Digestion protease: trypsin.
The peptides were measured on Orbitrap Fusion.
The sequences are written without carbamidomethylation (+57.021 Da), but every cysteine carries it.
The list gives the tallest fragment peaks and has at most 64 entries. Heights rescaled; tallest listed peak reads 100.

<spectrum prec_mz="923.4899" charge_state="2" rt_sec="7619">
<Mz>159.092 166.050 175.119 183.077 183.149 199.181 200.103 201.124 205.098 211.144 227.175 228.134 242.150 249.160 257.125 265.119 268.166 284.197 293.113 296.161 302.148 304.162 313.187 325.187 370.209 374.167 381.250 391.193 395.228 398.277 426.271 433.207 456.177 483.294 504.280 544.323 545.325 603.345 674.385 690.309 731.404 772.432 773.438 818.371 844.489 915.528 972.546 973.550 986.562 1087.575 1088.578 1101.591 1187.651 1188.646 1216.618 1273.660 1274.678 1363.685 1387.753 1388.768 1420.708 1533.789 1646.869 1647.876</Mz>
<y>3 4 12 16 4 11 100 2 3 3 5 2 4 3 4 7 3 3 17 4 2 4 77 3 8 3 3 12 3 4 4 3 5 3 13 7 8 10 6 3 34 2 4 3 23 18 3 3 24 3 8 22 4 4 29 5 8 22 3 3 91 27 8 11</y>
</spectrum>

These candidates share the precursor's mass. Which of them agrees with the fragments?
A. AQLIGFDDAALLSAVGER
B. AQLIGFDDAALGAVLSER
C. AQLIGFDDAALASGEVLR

(B)

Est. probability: 99%
Assignments: 175.119 y1 | 183.077 b2-NH3 | 199.181 internal LI-CO | 200.103 b2 | 201.124 internal LS | 205.098 internal GF | 227.175 internal LI | 228.134 internal GAV | 242.150 internal QL | 284.197 internal LIG | 296.161 b3-NH3 | 304.162 y2 | 313.187 b3 | 374.167 y3-NH3 | 391.193 y3 | 398.277 a4 | 426.271 b4 | 433.207 internal IGFD | 483.294 b5 | 504.280 y4 | 603.345 y5 | 674.385 y6 | 731.404 y7 | 844.489 y8 | 915.528 y9 | 986.562 y10 | 1101.591 y11 | 1216.618 y12 | 1363.685 y13 | 1420.708 y14 | 1533.789 y15 | 1646.869 y16 | 1647.876 y16 isotope